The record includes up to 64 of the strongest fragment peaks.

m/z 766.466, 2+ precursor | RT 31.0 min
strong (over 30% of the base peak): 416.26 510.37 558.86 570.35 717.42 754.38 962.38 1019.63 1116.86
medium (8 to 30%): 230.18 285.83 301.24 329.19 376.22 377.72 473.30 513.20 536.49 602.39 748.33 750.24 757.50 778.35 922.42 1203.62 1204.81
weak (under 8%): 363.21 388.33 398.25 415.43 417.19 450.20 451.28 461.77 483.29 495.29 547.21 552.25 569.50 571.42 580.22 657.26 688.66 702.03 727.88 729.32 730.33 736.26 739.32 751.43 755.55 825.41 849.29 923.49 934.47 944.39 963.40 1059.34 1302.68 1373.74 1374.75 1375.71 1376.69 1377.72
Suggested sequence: (+229.16)-VSPPPAPSPPK(+229.16), probability 0.99
Modified residues: a TMT 6/10/11-plex tag on the N-terminus and a TMT 6/10/11-plex tag on K11
Backbone bonds with an ion: 10 of 10
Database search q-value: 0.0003
Protein's organism: Homo sapiens
Fragment matches:
- a1, 301.24
- b1, 329.19
- y1, 376.22
- y5^2, 377.72
- a2, 388.33
- b2-H2O, 398.25
- b2, 416.26
- b2 iso1, 417.19
- y7^2, 461.77
- y2, 473.30
- b3-H2O, 495.29
- y8^2, 510.37
- b3, 513.20
- y3-H2O, 552.25
- y9^2, 558.86
- y3, 570.35
- y3 iso1, 571.42
- y10^2, 602.39
- y4, 657.26
- y5, 754.38
- y5 iso1, 755.55
- parent-H2O^2, 757.50
- b6, 778.35
- y6, 825.41
- y7, 922.42
- y7 iso1, 923.49
- a8, 934.47
- b8, 962.38
- b8 iso1, 963.40
- y8, 1019.63
- y9, 1116.86
- y10, 1203.62
- y10 iso1, 1204.81

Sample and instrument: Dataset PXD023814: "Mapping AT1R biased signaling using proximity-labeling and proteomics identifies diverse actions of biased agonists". In terms of species, the sample is from Homo sapiens. The sample: material: cells (streptavidin-enriched proximity-labeled proteins); genotype: doxycycline-inducible AT1R-APEX overexpression; extract: biotin-streptavidin enrichment; method: TMT multiplexed labeling, Orbitrap. Proteins were cut into peptides with trypsin. Peptide fragmentation: CID. Fragment tolerance: 0.5 m/z.